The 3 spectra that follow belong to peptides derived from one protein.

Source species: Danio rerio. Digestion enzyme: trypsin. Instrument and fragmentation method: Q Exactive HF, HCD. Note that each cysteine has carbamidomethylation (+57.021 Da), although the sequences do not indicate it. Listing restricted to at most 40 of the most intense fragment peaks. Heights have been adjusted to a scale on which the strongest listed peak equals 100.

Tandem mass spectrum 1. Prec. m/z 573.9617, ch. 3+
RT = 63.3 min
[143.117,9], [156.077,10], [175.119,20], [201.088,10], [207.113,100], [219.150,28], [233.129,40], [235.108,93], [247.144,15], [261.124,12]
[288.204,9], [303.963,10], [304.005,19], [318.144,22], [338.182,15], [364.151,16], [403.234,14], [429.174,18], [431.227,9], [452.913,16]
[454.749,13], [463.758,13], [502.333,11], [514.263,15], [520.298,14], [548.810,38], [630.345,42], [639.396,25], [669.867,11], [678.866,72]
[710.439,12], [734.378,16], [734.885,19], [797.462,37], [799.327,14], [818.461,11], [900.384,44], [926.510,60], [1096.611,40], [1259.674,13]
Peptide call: YAEPYGIESAHTLIR
How sure: firm
Peak identities:
y1	175.119
y2	288.204
y4	502.333
y5	639.396
y6	710.439
y7	797.462
y8	926.510
y8^2	463.758
y9^2	520.298
y10	1096.611
y10^2	548.810
y11	1259.674
y11^2	630.345
y12^2	678.866
y12^3	452.913
b2	235.108
b3	364.151
y8-H2O^2	454.749
y12-H2O^2	669.867
y13-H2O^2	734.378
y13-NH3^2	734.885
a2	207.113
internal AE	201.088
internal PY-CO	233.129
internal PY	261.124
internal PYG	318.144
internal PYGI	431.227

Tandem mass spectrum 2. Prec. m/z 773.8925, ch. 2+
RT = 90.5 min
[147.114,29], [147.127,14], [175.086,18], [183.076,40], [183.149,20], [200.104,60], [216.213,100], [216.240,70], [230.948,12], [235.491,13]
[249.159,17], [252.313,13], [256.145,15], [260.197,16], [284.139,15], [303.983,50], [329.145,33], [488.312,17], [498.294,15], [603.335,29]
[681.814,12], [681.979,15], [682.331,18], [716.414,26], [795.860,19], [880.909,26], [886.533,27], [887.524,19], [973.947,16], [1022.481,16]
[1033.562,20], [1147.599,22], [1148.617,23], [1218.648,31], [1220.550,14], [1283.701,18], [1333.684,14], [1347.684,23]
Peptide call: AQEANM[Oxidation]GLLDDLLK
How sure: firm
Peak identities:
y1	147.114
y2	260.197
y4	488.312
y5	603.335
y6	716.414
y8	886.533
y9	1033.562
y10	1147.599
y11	1218.648
y12	1347.684
b2	200.104
b3	329.145
b2-NH3	183.076

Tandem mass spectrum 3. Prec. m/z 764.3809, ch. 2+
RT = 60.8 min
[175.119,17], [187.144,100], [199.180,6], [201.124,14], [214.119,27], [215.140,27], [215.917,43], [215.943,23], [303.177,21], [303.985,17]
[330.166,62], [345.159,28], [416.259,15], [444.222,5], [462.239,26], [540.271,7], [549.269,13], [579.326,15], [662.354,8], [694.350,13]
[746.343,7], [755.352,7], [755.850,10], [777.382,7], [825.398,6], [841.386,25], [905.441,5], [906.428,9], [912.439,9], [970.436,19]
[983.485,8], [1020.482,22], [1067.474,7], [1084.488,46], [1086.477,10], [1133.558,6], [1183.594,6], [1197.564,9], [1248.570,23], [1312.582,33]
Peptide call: VNMVTASYLSPAM[Oxidation]K
How sure: firm
Peak identities:
y4	462.239
y5	549.269
y6	662.354
y8	912.439
y9	983.485
y11	1183.594
b2	214.119
b3	345.159
b4	444.222
Looks chimeric with: TLDLNEM[Oxidation]DYIQR, charge 2, m/z 763.86; its peaks: y1 175.119, b2 215.140, y2 303.177, b3 330.166, y3 416.259, y4 579.326, y5 694.350, y6 841.386, y10 1312.582

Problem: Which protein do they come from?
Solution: Alpha-aminoadipic semialdehyde synthase, mitochondrial isoform X1 (aass, A0AC58IVD6).

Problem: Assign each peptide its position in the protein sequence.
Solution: AQEANMGLLDDLLK (122-135), VNMVTASYLSPAMK (580-593), YAEPYGIESAHTLIR (717-731).

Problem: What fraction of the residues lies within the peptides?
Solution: Residue count: 43 covered of 935 total (5%).